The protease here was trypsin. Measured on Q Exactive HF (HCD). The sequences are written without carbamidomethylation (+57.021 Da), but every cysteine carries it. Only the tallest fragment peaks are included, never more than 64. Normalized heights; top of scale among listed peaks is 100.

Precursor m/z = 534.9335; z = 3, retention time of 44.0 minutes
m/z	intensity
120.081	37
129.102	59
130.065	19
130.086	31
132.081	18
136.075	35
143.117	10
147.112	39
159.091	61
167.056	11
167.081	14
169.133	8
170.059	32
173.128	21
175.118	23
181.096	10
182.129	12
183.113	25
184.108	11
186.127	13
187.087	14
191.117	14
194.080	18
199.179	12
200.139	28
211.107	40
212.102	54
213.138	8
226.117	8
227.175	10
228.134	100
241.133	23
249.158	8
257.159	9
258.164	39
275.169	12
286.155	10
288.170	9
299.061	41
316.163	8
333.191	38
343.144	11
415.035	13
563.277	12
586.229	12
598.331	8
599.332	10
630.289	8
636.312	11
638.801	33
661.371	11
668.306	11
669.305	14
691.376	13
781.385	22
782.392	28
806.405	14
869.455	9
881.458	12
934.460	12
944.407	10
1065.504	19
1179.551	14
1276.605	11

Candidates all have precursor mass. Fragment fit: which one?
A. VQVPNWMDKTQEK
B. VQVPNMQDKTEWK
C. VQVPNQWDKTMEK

VQVPNMQDKTEWK, choice B.

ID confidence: 0.99
Annotation:
147.112	y1
333.191	y2
563.277	y4
691.376	y5
806.405	y6
934.460	y7
1065.504	y8
1179.551	y9
1276.605	y10
638.801	y10++
228.134	b2
129.102	y1-H2O
130.086	y1-NH3
316.163	y2-NH3
630.289	y10-NH3++
211.107	b2-NH3
200.139	a2
343.144	PNM internal
586.229	PNMQD internal
159.091	Imm-W